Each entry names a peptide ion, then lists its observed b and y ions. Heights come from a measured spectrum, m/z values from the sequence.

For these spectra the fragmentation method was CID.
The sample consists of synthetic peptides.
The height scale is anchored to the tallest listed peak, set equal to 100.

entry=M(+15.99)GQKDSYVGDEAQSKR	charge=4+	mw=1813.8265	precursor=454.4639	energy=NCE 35
# M/Z  RelativeIntensity %  assignment
1097.457  1  b10
982.430  1  b9
925.408  1  b8
890.433  1  y8
834.403  1  y15^2+
833.411  1  y7
826.340  19  b7
805.892  1  y14^2+
741.863  1  y13^2+
718.384  1  y6
713.301  1  b13^2+
677.815  1  y12^2+
663.277  6  b6
649.272  1  b12^2+
620.302  3  y11^2+
613.753  2  b11^2+
589.342  1  y5
576.786  8  y10^2+
576.245  2  b5
556.604  9  y15^3+
549.232  2  b10^2+
547.579  1  b15^3+
537.597  2  y14^3+
518.305  2  y4
495.254  100  y9^2+
491.719  2  b9^2+
463.208  8  b8^2+
461.218  1  b4
445.720  96  y8^2+
417.209  9  y7^2+
413.870  12  y11^3+
413.674  12  b7^2+
333.123  1  b3
332.142  4  b6^2+
330.505  22  y9^3+
303.214  1  y2
297.482  1  y8^3+
295.174  7  y5^2+
288.626  1  b5^2+
278.475  1  y7^3+
259.656  1  y4^2+
240.133  1  y6^3+
231.112  1  b4^2+
205.064  1  b2
197.119  1  y5^3+
195.627  1  y3^2+
175.119  1  y1
173.440  1  y4^3+
152.111  1  y2^2+
END

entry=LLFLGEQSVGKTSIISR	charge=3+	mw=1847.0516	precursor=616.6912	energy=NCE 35
# M/Z  RelativeIntensity %  assignment
1361.738  1  y13
1360.747  1  b13
1273.715  1  b12
1175.674  1  y11
1172.667  1  b11
1047.616  1  y10
1044.572  1  b10
987.551  1  b9
960.584  1  y9
888.483  1  b8
867.991  4  y16^2+
861.515  1  y8
811.449  100  y15^2+
804.494  1  y7
801.451  1  b7
793.961  1  b15^2+
737.915  25  y14^2+
681.373  48  y13^2+
676.399  3  y6
673.392  1  b6
652.862  4  y12^2+
637.361  2  b12^2+
588.341  3  y11^2+
586.837  1  b11^2+
575.351  3  y5
544.349  2  b5
524.311  1  y10^2+
488.319  4  y4
487.328  6  b4
480.795  1  y9^2+
431.261  2  y8^2+
402.751  1  y7^2+
375.235  4  y3
374.244  8  b3
338.703  1  y6^2+
288.179  1  y5^2+
262.151  1  y2
227.175  6  b2
175.119  1  y1
END

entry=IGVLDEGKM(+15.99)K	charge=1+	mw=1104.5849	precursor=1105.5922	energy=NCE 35
# M/Z  RelativeIntensity %  assignment
992.508  5  y9
959.487  33  b9
935.487  5  y8
836.418  9  y7
812.451  100  b8
723.334  15  y6
684.356  11  b7
627.335  8  b6
608.307  40  y5
498.292  6  b5
479.265  22  y4
422.243  4  y3
383.265  1  b4
END

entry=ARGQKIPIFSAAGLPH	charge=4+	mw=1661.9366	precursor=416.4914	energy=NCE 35
# M/Z  RelativeIntensity %  assignment
1098.642  1  b10
799.410  1  y8
718.406  1  y14^2+
705.914  1  b14^2+
689.896  1  y13^2+
654.405  1  b6
652.341  3  y7
649.372  4  b13^2+
620.862  9  b12^2+
585.343  100  b11^2+
565.309  6  y6
561.819  1  y11^2+
549.825  21  b10^2+
541.320  30  b5
506.309  19  b9^2+
505.277  1  y10^2+
503.296  3  b15^3+
494.272  41  y5
479.273  1  y14^3+
470.945  2  b14^3+
433.251  21  b13^3+
432.774  21  b8^2+
423.235  69  y4
417.580  1  y12^3+
400.208  3  y8^2+
390.565  38  b11^3+
366.885  18  b10^3+
366.214  7  y3
337.875  3  b9^3+
327.706  3  b6^2+
326.674  11  y7^2+
285.167  1  b3
283.158  9  y6^2+
271.164  1  b5^2+
253.130  21  y2
251.157  1  b7^3+
247.640  19  y5^2+
228.146  1  b2
212.121  4  y4^2+
207.116  1  b4^2+
183.610  1  y3^2+
181.112  1  b5^3+
156.077  2  y1
143.087  1  b3^2+
127.068  1  y2^2+
END

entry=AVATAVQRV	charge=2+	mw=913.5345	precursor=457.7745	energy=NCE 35
# M/Z  RelativeIntensity %  assignment
843.505  1  y8
797.463  5  b8
744.436  52  y7
673.399  30  y6
641.362  9  b7
572.352  26  y5
513.303  18  b6
501.314  63  y4
422.256  1  y8^2+
414.235  31  b5
402.246  27  y3
399.235  100  b8^2+
372.722  28  y7^2+
343.198  16  b4
337.203  1  y6^2+
286.679  1  y5^2+
274.187  16  y2
251.161  1  y4^2+
242.150  13  b3
171.113  20  b2
END

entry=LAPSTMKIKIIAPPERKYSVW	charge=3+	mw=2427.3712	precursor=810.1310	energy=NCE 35
# M/Z  RelativeIntensity %  assignment
1345.726  1  y11
1267.781  14  b12
1232.642  8  y10
1196.744  2  b11
1161.605  37  y9
1158.151  4  y20^2+
1122.632  100  y19^2+
1112.648  12  b20^2+
1083.659  15  b10
1074.106  15  y18^2+
1064.552  11  y8
1063.114  3  b19^2+
1030.590  14  y17^2+
1019.598  5  b18^2+
980.066  10  y16^2+
970.575  6  b9
967.500  2  y7
938.066  3  b17^2+
914.546  15  y15^2+
874.019  2  b16^2+
850.498  16  y14^2+
842.480  4  b8
838.457  3  y6
795.968  13  b15^2+
731.447  5  b14^2+
729.909  4  y12^2+
729.396  3  b7
682.920  6  b13^2+
673.367  6  y11^2+
634.394  3  b12^2+
616.825  14  y10^2+
601.301  2  b6
581.306  66  y9^2+
542.333  38  b10^2+
532.780  5  y8^2+
485.791  3  b9^2+
484.253  4  y7^2+
470.261  2  b5
419.732  3  y6^2+
341.682  1  y5^2+
304.166  1  y2
END

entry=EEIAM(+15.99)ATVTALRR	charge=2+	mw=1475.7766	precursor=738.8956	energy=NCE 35
# M/Z  RelativeIntensity %  assignment
1347.741  1  y12
1302.672  49  b12
1218.699  1  y11
1146.571  1  b11
1105.615  2  y10
1034.578  4  y9
1033.487  2  b10
962.450  2  b9
887.542  20  y8
861.402  3  b8
816.505  20  y7
762.334  5  b7
715.457  16  y6
674.374  52  y12^2+
651.840  3  b12^2+
616.389  27  y5
609.853  100  y11^2+
590.249  4  b5
517.792  7  y9^2+
515.341  15  y4
444.304  31  y3
444.275  31  y8^2+
443.214  15  b4
408.756  4  y7^2+
372.177  18  b3
358.232  6  y6^2+
331.220  5  y2
259.092  14  b2
END